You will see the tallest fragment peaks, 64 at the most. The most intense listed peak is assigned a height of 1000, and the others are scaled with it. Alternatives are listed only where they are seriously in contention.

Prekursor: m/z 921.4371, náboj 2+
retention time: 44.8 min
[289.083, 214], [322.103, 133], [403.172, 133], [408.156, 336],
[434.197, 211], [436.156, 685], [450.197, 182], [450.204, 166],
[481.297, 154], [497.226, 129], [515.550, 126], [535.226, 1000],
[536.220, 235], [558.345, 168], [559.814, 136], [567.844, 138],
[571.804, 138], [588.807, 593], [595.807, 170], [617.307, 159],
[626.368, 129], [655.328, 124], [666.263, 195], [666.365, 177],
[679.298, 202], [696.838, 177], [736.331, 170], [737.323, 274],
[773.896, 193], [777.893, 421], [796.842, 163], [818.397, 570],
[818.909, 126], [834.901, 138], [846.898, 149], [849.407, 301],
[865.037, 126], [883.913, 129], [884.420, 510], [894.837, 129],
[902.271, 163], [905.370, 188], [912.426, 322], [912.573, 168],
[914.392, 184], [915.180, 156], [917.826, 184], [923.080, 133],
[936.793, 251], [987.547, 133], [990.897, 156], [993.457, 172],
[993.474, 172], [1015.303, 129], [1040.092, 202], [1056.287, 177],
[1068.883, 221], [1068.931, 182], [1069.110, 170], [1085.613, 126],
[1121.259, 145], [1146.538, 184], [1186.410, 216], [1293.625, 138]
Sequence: (+42.01)-MDFVMKQALGGATKDMG [99%]
Mods: acetylation on the N-terminus
From protein: Complexin-2 (Cplx2, P84086)
Protein's organism: Mus musculus
Precursor neutral mass: 1840.860 Da
Peak identities:
[289.083, 214] (b2), [322.103, 133] (y3), [403.172, 133] (?), [408.156, 336] (a3),
[434.197, 211] (?), [436.156, 685] (b3), [450.197, 182] (?), [450.204, 166] (y4),
[481.297, 154] (?), [497.226, 129] (b8²⁺), [515.550, 126] (?), [535.226, 1000] (b4),
[536.220, 235] (?), [558.345, 168] (?), [559.814, 136] (?), [567.844, 138] (?),
[571.804, 138] (?), [588.807, 593] (y12²⁺), [595.807, 170] (?), [617.307, 159] (?),
[626.368, 129] (?), [655.328, 124] (?), [666.263, 195] (b5), [666.365, 177] (?),
[679.298, 202] (y7), [696.838, 177] (b13²⁺), [736.331, 170] (y8), [737.323, 274] (?),
[773.896, 193] (?), [777.893, 421] (?), [796.842, 163] (?), [818.397, 570] (b15²⁺),
[818.909, 126] (?), [834.901, 138] (y16²⁺), [846.898, 149] (?), [849.407, 301] (y9),
[865.037, 126] (?), [883.913, 129] (b16²⁺), [884.420, 510] (?), [894.837, 129] (?),
[902.271, 163] (?), [905.370, 188] (?), [912.426, 322] (p-H2O²⁺), [912.573, 168] (?),
[914.392, 184] (?), [915.180, 156] (?), [917.826, 184] (?), [923.080, 133] (?),
[936.793, 251] (?), [987.547, 133] (?), [990.897, 156] (?), [993.457, 172] (b8),
[993.474, 172] (?), [1015.303, 129] (?), [1040.092, 202] (?), [1056.287, 177] (?),
[1068.883, 221] (?), [1068.931, 182] (?), [1069.110, 170] (?), [1085.613, 126] (?),
[1121.259, 145] (?), [1146.538, 184] (b10-NH3), [1186.410, 216] (?), [1293.625, 138] (?)

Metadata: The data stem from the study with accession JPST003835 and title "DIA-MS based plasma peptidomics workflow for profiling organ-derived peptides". Species sampled: Mus musculus. Recorded for this sample: material: cerebellum; extract: endogenous peptide extract. Digestion protocol: none (no protease). Instrument for these spectra: timsTOF HT.